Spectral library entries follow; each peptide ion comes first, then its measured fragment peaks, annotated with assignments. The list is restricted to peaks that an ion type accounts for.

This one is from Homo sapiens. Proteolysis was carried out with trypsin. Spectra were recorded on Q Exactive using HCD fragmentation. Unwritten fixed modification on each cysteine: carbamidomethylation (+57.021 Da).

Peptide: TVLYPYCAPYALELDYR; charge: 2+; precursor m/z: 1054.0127
169.0965 / 3 (internal-AP), 173.1282 / 36 (a2), 175.1189 / 13 (y1), 201.1230 / 100 (b2), 213.1592 / 3 (internal-VL)
233.1280 / 31 (internal-YP-28), 261.1229 / 21 (internal-YP), 296.1961 / 2 (b3-18), 314.2067 / 48 (b3), 332.1591 / 3 (internal-APY)
338.1816 / 65 (y2), 421.1533 / 20 (internal-PYC), 453.2085 / 3 (y3), 492.1919 / 9 (internal-PYCA), 566.2921 / 5 (y4)
695.3354 / 9 (y5), 1042.5179 / 4 (y8), 1139.5696 / 52 (y9), 1210.6136 / 20 (y10), 1370.6375 / 22 (y11)
1533.6989 / 4 (y12), 1630.7571 / 80 (y13), 1906.9153 / 3 (y15)
Confidence in the match: 0.99

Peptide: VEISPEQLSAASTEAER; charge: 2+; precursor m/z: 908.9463
175.1181 / 51 (y1), 201.1232 / 55 (a2), 229.1177 / 92 (b2), 314.1348 / 7 (internal-SPE), 342.2033 / 16 (b3)
355.1606 / 52 (internal-PEQ), 375.1988 / 9 (y3), 442.1907 / 7 (internal-SPEQ), 458.2258 / 8 (internal-EQLS), 605.2832 / 8 (y5)
692.3254 / 22 (y6), 694.8406 / 8 (y13(2+)), 763.3566 / 30 (y7), 834.3908 / 38 (y8), 921.4253 / 100 (y9)
1034.5133 / 43 (y10), 1145.5389 / 6 (y11-17), 1162.5657 / 25 (y11), 1388.6688 / 82 (y13), 1475.6948 / 29 (y14)
Confidence in the match: 0.99

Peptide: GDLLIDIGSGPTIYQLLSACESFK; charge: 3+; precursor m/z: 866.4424
199.1805 / 15 (internal-LL-28), 201.1225 / 9 (internal-LS), 215.1393 / 7 (internal-TI), 227.1755 / 15 (internal-LL), 229.1178 / 12 (internal-DL)
238.1192 / 10 (internal-GPT-18), 242.1502 / 8 (internal-QL), 256.1283 / 8 (internal-GPT), 258.1441 / 13 (a3), 286.1392 / 100 (b3)
290.0798 / 9 (internal-CE), 292.1286 / 21 (internal-YQ), 294.1798 / 21 (y2), 342.2021 / 13 (internal-DLL), 359.1021 / 7 (internal-CES-18)
371.2285 / 19 (a4), 377.1121 / 9 (internal-CES), 381.2129 / 29 (y3), 399.2242 / 53 (b4), 405.2140 / 11 (internal-IYQ)
484.3124 / 10 (a5), 510.2544 / 13 (y4), 512.3077 / 19 (b5), 609.3246 / 7 (b6-18), 627.3345 / 21 (b6)
670.2858 / 29 (y5), 712.4252 / 15 (a7), 740.4185 / 7 (b7), 741.3144 / 33 (y6), 828.3538 / 94 (y7)
941.4378 / 60 (y8), 1054.5164 / 33 (y9), 1165.5559 / 9 (y10-17), 1182.5759 / 16 (y10), 1345.6399 / 30 (y11)
Confidence in the match: 0.99

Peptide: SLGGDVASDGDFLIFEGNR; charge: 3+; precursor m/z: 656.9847
143.1176 / 8 (internal-LG-28), 158.0925 / 8 (y1-17), 171.1129 / 10 (internal-LG), 172.0715 / 11 (internal-GN), 173.1282 / 42 (a2)
175.1187 / 32 (y1), 199.1797 / 19 (internal-LI-28), 201.1233 / 21 (b2), 227.1751 / 12 (internal-LI), 228.1344 / 8 (internal-LGG)
230.0770 / 12 (internal-GGD), 233.1653 / 18 (internal-FL-28), 249.1236 / 12 (internal-FE-28), 258.1449 / 8 (b3), 261.1591 / 12 (internal-FL)
277.1175 / 8 (internal-FE), 346.1823 / 47 (y3), 412.1821 / 10 (b5-18), 457.2076 / 8 (y4-18), 475.2222 / 31 (y4)
529.2613 / 9 (b6), 582.2853 / 10 (b7-18), 605.2661 / 9 (y5-17), 622.2924 / 100 (y5), 735.3765 / 62 (y6)
831.4459 / 13 (y7-17), 848.4572 / 14 (y7), 974.3985 / 16 (b11)
Confidence in the match: 0.99